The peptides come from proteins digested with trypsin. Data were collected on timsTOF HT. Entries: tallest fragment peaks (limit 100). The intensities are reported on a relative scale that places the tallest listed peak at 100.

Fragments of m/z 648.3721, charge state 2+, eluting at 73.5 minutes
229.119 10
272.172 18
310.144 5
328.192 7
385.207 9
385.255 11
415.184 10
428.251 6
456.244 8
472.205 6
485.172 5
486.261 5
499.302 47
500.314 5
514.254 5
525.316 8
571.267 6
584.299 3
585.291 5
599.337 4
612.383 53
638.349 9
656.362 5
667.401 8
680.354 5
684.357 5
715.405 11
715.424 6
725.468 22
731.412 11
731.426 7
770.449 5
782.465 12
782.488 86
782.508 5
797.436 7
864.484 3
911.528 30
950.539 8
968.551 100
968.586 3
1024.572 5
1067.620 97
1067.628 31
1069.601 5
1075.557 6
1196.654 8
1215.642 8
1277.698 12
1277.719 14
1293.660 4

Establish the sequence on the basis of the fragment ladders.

With m/z 648.3721 and charge 2+, the precursor has a neutral mass of 1294.730 Da.

Here is the y series, read from the C-terminus and starting from water plus a proton (19.018):
y2 272.172: +253.154 = perhaps P + R (order unknown)
y3 385.255: +113.083 = L/I
y4 499.302: +114.047 = N
y5 612.383: +113.081 = L/I
y6 725.468: +113.085 = L/I
y7 782.488: +57.020 = G
y8 911.528: +129.040 = E
y9 968.551: +57.023 = G
y10 1067.620: +99.069 = V
y11 1196.654: +129.034 = E
Mass difference, last y ion to MH+: 99.08 = V

b fragments, read from the N-terminus, starting with one proton (1.007):
b2 229.119: +228.112 = perhaps D + L/I, or E + V, or M + P (order unknown)
b3 328.192: +99.073 = V
b4 385.207: +57.015 = G
b5 514.254: +129.047 = E
b6 571.267: +57.013 = G
b7 684.357: +113.090 = L/I
b8 797.436: +113.079 = L/I
b10 1024.572: +227.136 = perhaps A + R, or L/I + N, or Q + V (order unknown)
Between the last b ion and the whole peptide (MH+ - H2O): 253.15 = perhaps P + R (order unknown)

These steps get as far as VEVGEGLLNL{253.154}, leaving the gaps open. Mass does not tell L from I, so L stands for either.

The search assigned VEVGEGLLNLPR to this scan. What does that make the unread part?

The gap of 253.154 is PR, calculated 253.154.
The whole peptide comes to 1294.725 Da, against 1294.730 measured.

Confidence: 99%
Ions assigned: 229.119 [b2], 272.172 [y2], 328.192 [b3], 385.207 [b4], 385.255 [y3], 415.184 [EVGE internal], 499.302 [y4], 514.254 [b5], 525.316 [y10-H2O^2+], 571.267 [b6], 612.383 [y5], 656.362 [a7], 684.357 [b7], 725.468 [y6], 782.488 [y7], 797.436 [b8], 911.528 [y8], 950.539 [y9-H2O], 968.551 [y9], 1024.572 [b10], 1067.620 [y10], 1196.654 [y11]